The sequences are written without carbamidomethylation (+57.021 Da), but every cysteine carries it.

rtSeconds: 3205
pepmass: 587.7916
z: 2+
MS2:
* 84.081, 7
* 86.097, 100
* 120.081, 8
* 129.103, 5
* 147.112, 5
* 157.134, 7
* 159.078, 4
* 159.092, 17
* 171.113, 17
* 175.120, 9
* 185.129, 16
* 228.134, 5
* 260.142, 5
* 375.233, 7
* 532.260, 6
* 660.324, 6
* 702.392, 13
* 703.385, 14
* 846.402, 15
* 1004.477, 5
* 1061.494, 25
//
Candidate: IGGTWQNWGR
Probability correct: 99%
Precursor error: +0.6 ppm; Bonds covered: 7 of 9; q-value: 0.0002; Residues the ladder does not order: N7-G9
Fragment assignments: L/I immonium 86.097, internal GT 159.078, W immonium 159.092, b2 171.113, y1 175.120, b3 228.134, y4 532.260, y5 660.324, y6 846.402, y8 1004.477, y9 1061.494

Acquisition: Species sampled: Microbacterium sp. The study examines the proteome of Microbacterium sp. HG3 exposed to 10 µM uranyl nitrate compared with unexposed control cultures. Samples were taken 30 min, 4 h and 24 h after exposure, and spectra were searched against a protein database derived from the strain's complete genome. Peptides were produced with trypsin as the protease. Note that the instrument was Q Exactive HF.